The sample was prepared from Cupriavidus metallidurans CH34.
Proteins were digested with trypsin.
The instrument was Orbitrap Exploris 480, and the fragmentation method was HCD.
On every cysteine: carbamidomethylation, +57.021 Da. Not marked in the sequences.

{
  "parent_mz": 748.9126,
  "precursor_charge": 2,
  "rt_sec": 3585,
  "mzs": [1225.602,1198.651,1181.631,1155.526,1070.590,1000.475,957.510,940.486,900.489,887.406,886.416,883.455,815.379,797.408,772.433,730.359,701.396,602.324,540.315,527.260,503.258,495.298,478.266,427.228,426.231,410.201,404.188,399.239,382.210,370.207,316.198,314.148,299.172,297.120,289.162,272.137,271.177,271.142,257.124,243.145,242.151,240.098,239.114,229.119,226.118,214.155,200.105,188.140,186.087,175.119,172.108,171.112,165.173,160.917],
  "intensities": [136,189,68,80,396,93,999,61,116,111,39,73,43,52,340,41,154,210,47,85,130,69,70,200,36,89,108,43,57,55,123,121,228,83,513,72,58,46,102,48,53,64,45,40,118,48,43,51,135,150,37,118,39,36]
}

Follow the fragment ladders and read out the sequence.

Precursor record: m/z 748.9126 | charge 2+ | neutral mass 1495.811 Da.

Here is the y series, read from the C-terminus and starting from water plus a proton (19.018):
y1 175.119: +156.101 = R
y2 289.162: +114.043 = N
y3 404.188: +115.026 = D
y4 503.258: +99.070 = V
y5 602.324: +99.066 = V
y6 701.396: +99.072 = V
y7 772.433: +71.037 = A
y8 900.489: +128.056 = Q
y9 957.510: +57.021 = G
y10 1070.590: +113.080 = L/I
y11 1198.651: +128.061 = Q
MH+ exceeds the last y ion by 298.17, corresponding to a gap that this step does not resolve

b-ion ladder, read starting at the N-terminus, from a single proton (1.007):
b2 171.112: +170.105 = tentatively A + V, or G + L/I, order unknown
b3 299.172: +128.060 = Q
b4 427.228: +128.056 = Q
b5 540.315: +113.087 = L/I

These singly charged ions give only part of the sequence: {170.105}QQLGQAVVVDNR. Leu and Ile weigh the same, so both are written L.

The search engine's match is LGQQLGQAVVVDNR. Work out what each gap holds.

Gap 170.105 -> LG (170.106)
The peptide's calculated mass is 1495.811 Da.

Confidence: 99%
Peak identities: 171.11 [b2], 172.11 [internal QA-CO], 175.12 [y1], 186.09 [internal GQ], 200.11 [internal QA], 214.16 [internal QL-CO], 242.15 [internal QL], 257.12 [internal QQ], 271.18 [a3], 272.14 [y2-NH3], 289.16 [y2], 299.17 [b3], 314.15 [internal GQQ], 370.21 [internal QQL], 404.19 [y3], 410.20 [b4-NH3], 427.23 [b4], 503.26 [y4], 540.32 [b5], 602.32 [y5], 701.40 [y6], 772.43 [y7], 883.46 [y8-NH3], 900.49 [y8], 940.49 [y9-NH3], 957.51 [y9], 1070.59 [y10], 1181.63 [y11-NH3], 1198.65 [y11]